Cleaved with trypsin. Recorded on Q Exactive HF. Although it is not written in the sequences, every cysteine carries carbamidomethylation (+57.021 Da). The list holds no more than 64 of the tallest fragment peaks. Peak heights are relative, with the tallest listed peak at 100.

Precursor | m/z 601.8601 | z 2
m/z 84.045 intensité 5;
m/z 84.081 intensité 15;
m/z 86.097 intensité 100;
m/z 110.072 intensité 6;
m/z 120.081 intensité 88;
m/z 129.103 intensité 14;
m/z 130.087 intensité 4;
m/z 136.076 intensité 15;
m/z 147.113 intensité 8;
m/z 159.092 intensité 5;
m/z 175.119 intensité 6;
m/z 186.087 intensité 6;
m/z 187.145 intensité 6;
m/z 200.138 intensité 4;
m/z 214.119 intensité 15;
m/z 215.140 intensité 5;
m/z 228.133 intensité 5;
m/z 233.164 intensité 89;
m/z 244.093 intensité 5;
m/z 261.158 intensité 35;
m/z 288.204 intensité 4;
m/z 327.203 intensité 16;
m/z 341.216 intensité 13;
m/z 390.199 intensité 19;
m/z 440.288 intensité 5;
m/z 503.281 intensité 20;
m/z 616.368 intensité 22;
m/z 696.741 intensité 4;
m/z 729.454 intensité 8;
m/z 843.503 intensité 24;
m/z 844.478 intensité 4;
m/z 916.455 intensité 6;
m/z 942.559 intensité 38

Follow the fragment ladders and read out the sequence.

Precursor record: m/z 601.8601 | charge 2+ | neutral mass 1201.706 Da.

Reading from the C-terminal end, the y series starts at water plus a proton (19.018):
y1 147.113: +128.095 = K
y3 390.199: +243.086 = a gap, perhaps D + Q, or E + N, or G + W
y4 503.281: +113.082 = L/I
y5 616.368: +113.087 = L/I
y6 729.454: +113.086 = L/I
y7 843.503: +114.049 = N
y8 942.559: +99.056 = V
Gap between the last y ion and the whole peptide (MH+): 260.15 = a gap, perhaps F + L/I

Together the steps give [gap 260.15]VNLLL[gap 243.086]K, with each open stretch written as its mass. L is written for L/I.

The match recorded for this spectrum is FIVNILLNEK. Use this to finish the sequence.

The gap of 260.15 is FI, calculated 260.152.
The gap of 243.086 is NE, calculated 243.086.
Whole peptide: calculated 1201.707 Da, measured 1201.706.

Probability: 99%
Ions assigned:
ion	m/z
immonium E-H2O	84.045
immonium K-NH3	84.081
immonium L/I	86.097
immonium F	120.081
y1-H2O	129.103
y1-NH3	130.087
y1	147.113
int(NI-CO)	200.138
int(VN)	214.119
int(NI)	228.133
a2	233.164
int(NE)	244.093
b2	261.158
int(IVN)	327.203
int(NIL)	341.216
y3	390.199
int(IVNI)	440.288
y4	503.281
y5	616.368
y6	729.454
y7	843.503
y8	942.559